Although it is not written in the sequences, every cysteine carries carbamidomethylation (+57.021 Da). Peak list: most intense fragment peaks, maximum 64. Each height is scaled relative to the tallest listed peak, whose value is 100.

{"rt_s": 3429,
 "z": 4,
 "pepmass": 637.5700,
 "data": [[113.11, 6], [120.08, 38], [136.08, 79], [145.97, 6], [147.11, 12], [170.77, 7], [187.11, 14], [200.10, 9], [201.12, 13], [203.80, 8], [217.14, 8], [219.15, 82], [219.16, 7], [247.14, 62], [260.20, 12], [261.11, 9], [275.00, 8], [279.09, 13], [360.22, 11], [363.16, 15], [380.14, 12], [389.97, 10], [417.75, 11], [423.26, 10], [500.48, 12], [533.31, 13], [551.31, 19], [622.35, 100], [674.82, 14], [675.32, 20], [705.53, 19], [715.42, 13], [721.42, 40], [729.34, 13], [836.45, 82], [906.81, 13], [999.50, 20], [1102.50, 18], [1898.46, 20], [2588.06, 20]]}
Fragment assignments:
147.11,y1
260.20,y2
423.26,y3
551.31,y4
622.35,y5
721.42,y6
836.45,y7
999.50,y8
247.14,b2
360.22,b3
674.82,b11^2+
219.15,a2
200.10,internal AQ
201.12,internal VT
279.09,internal YD
363.16,internal AQY
380.14,internal TYD
120.08,F immonium
136.08,Y immonium
675.32,b11^2+ isotope
Candidate: VFLMEKDQVEEVTYDVAQYIK (confident)
Modifications: none; Protein: Ras association domain-containing protein 2 (RASSF2, P50749); Measured neutral mass: 2546.251 Da

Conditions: Species sampled: Homo sapiens. Protein digestion was performed with trypsin. The method of fragmentation was HCD.